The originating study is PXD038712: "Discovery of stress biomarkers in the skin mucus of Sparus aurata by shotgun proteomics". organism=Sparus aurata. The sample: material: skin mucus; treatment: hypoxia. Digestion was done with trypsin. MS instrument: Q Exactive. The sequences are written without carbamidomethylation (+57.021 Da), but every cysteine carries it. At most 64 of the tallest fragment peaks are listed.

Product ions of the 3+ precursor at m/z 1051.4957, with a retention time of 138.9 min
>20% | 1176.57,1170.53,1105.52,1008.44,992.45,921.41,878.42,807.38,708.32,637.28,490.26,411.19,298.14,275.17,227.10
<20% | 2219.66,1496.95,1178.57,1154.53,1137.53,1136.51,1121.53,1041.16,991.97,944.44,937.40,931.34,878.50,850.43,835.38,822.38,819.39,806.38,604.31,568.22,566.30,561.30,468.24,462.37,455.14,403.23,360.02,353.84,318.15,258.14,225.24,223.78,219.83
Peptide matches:
- YTAPAVCFM[Oxidation]IPPTDPEAVAIADNMASQQK 90%
PTMs: oxidation on M9
Elemental formula: C137H214N34O45S3
Error: -0.4 ppm
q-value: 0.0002
Protein: Periplakin (PPL, A0A671V0I1)
Residues: 439-467
Taxon: Sparus aurata
Neutral mass: 3151.465 Da
Residues the ladder does not order: Y1-I10, P11-V18, N23-M24, Q28-K29
Ions assigned:
- 275.17: y2
- 403.23: y3
- 490.26: y4
- 561.30: y5
- 806.38: y7
- 921.41: y8
- 992.45: y9
- 1105.52: y10
- 1176.57: y11
- 991.97: y19²⁺
- 1170.53: b10
- 258.14: y2-NH3
- 318.15: b3-H2O
- 298.14: int PEA
- 411.19: int PPTD
- 455.14: int CFM[Oxidation]
- 468.24: int PEAVA
- 637.28: int PPTDPE